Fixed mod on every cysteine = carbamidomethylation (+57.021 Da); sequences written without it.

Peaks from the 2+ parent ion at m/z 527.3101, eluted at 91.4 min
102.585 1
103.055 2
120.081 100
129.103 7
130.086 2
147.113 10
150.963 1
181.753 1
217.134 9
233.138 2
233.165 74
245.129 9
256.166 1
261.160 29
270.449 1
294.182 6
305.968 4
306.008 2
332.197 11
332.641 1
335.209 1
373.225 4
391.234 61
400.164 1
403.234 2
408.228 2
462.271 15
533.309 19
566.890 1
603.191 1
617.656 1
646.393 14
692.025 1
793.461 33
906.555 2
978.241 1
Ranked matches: {"FLFIAAPFK": "99%"}
Mods: none; Chemical formula: C56H80N10O10; Calculated mass: 1052.6059 Da; Mass error: -0.2 ppm; Matched intensity: 94%; Backbone bonds with an ion: 7 of 8; Species: Clostridioides difficile; Precursor neutral mass: 1052.606 Da; Stretches of unproven order: F1-L2
Identified fragments:
* 120.081 = F immonium
* 129.103 = y1-H2O
* 130.086 = y1-NH3
* 147.113 = y1
* 217.134 = int PF-CO
* 233.165 = a2
* 245.129 = int PF
* 256.166 = int IAA
* 261.160 = b2
* 294.182 = y2
* 332.197 = int FIA
* 373.225 = y3-H2O
* 391.234 = y3
* 403.234 = int FIAA
* 408.228 = b3
* 462.271 = y4
* 533.309 = y5
* 646.393 = y6
* 793.461 = y7

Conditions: The sample material stems from Clostridioides difficile 630. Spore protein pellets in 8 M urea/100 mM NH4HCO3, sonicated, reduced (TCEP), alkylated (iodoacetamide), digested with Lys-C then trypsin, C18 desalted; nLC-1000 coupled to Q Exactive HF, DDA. Conditions of this sample: strain: 630; material: spores; extract: total spore proteins, urea 8 M. Protein digestion was performed with trypsin. Fragmentation was carried out by HCD, with Q Exactive HF as the instrument.